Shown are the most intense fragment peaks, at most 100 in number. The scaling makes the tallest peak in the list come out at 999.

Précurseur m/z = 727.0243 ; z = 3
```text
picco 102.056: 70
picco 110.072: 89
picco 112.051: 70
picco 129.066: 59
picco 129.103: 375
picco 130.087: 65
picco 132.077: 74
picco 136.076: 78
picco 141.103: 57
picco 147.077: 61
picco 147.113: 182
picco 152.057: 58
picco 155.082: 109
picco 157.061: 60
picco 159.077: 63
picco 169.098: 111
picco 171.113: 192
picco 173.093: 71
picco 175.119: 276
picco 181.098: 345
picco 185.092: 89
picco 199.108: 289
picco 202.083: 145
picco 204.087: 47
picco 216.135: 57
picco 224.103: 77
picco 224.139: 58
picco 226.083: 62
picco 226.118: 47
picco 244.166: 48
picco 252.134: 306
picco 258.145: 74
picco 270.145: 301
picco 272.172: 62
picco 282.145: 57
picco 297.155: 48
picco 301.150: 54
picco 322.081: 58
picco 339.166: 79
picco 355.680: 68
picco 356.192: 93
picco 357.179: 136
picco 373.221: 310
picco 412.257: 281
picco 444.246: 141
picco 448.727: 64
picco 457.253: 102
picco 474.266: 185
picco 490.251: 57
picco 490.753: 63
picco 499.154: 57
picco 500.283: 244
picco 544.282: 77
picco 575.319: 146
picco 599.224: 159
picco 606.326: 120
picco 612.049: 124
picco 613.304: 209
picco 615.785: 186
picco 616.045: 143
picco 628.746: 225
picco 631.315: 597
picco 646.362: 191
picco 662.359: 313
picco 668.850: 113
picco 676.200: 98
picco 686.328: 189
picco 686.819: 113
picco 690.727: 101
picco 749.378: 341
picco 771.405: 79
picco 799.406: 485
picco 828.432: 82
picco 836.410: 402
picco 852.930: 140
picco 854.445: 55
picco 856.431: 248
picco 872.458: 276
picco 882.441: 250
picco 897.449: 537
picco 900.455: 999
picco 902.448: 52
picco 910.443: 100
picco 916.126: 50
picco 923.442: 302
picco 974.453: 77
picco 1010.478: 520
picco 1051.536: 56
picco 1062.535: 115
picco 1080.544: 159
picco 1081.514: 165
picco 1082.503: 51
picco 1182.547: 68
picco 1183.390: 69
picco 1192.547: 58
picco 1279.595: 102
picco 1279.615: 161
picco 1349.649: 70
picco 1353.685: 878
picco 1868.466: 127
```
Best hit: RSNVSSPATPTASSSSSTTPTR - 99%
Mods: none
Precursor error: -0.1 ppm
Intensity explained: 46%
Protein match: TP53-binding protein 1 (TP53BP1, Q12888)
Neutral mass: 2178.051 Da
Identified fragments: 175.12: y1 | 373.22: y3 | 474.27: y4 | 575.32: y5 | 662.36: y6 | 749.38: y7 | 836.41: y8 | 923.44: y9 | 1010.48: y10 | 1081.51: y11 | 1182.55: y12 | 1279.62: y13 | 457.25: b4 | 544.28: b5 | 631.32: b6 | 799.41: b8 | 900.46: b9 | 356.19: y3-NH3 | 902.45: y19-H2O^2+ | 613.30: b6-H2O | 355.68: b7-H2O^2+ | 882.44: b9-H2O | 490.25: b10-H2O^2+ | 490.75: b10-NH3^2+ | 1080.54: b11-H2O | 872.46: a9 | 252.13: int PAT-H2O | 270.15: int PAT | 301.15: int SNV | 357.18: int SPAT

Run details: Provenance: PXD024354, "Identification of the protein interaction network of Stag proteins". Taxonomy: Homo sapiens. The study maps chromatin-bound STAG1 (SA1) interaction partners in HCT116 cells with and without acute auxin-induced RAD21 (cohesin) degradation. SA1 immunoprecipitations from untreated, auxin-treated, control siRNA and SA1 siRNA cells, plus IgG mock pulldowns, were compared by label-free quantification in three biological replicates. Recorded for this sample: strain: HCT116 RAD21-mAID-mClover OsTIR1; material: chromatin-bound protein immunoprecipitate. The proteins had been digested by trypsin. The peptides were measured on Q Exactive. Fragment peaks have been charge-reduced to 1+ wherever their charge could be determined.